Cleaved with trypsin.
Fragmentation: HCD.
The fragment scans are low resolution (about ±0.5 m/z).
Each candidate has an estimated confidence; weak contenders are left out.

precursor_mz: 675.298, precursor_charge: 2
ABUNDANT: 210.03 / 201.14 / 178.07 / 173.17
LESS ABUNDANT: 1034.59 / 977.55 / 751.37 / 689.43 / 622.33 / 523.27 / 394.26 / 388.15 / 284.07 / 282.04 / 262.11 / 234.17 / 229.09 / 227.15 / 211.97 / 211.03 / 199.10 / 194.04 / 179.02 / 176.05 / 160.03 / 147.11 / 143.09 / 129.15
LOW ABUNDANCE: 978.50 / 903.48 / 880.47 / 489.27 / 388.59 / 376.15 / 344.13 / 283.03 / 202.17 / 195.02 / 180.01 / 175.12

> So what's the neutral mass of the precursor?
1348.581 Da; that is (m/z − 1.00728) times 2.

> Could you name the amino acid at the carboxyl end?
Lysine, written K.

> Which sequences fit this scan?
SLDGPEEVEC(+57.02)SK 99%

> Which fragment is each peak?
{"y1+": 147.11, "y2+": 234.17, "y3+": 394.26, "y4+": 523.27, "y5+": 622.33, "y6+": 751.37, "y7+": 880.47, "y8+": 977.55, "y8++": 489.27, "y9+": 1034.59, "b2+": 201.14, "y1-H2O+": 129.15, "a2+": 173.17, "y8+ isotope": 978.50}

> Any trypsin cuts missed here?
Zero missed sites.

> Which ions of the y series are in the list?
y1, y2, y3, y4, y5, y6, y7, y8 and y9.

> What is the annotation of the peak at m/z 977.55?
m/z 977.55, ion y8+, the last 8 residues (PEEVECSK), charge 1+.

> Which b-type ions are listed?
b2.